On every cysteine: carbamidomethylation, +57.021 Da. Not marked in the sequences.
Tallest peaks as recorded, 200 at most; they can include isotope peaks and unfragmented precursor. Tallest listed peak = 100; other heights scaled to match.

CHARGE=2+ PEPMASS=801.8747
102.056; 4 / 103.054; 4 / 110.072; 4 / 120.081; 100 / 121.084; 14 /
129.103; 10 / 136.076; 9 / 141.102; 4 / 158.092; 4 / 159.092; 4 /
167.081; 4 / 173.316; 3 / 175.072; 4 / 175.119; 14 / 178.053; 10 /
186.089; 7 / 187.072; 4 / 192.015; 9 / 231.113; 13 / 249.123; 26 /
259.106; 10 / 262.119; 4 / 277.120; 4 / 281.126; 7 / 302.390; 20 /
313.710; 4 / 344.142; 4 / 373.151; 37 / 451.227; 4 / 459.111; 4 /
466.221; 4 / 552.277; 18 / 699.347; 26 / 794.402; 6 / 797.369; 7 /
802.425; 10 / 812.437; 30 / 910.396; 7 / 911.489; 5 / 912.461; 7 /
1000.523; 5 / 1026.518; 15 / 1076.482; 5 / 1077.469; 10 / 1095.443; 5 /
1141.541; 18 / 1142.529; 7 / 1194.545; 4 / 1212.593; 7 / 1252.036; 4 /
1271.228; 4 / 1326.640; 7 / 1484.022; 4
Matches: {"EFNADDVLFTFER": "99%"}
Elemental formula: C73H103N17O24; Theoretical neutral mass: 1601.7362 Da; Intensity explained: 63%; Bond coverage: 10 of 12; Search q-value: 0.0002; Measured neutral mass: 1601.735 Da
Ion assignments:
| m/z | ion |
|---|---|
| 102.056 | a1 |
| 120.081 | imm(F) |
| 121.084 | imm(F) iso1 |
| 158.092 | y1-NH3 |
| 175.119 | y1 |
| 186.089 | int. NA |
| 187.072 | int. AD |
| 249.123 | a2 |
| 259.106 | b2-H2O |
| 262.119 | int. FN |
| 277.120 | b2 |
| 373.151 | b3-H2O |
| 451.227 | y3 |
| 552.277 | y4 |
| 699.347 | y5 |
| 812.437 | y6 |
| 911.489 | y7 |
| 1026.518 | y8 |
| 1141.541 | y9 |
| 1212.593 | y10 |
| 1326.640 | y11 |

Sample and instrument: Protease for the digest: trypsin. Source instrument: Orbitrap Fusion. Peaks come from MaxQuant's processed lists, in which most multiply charged fragments are given as 1+.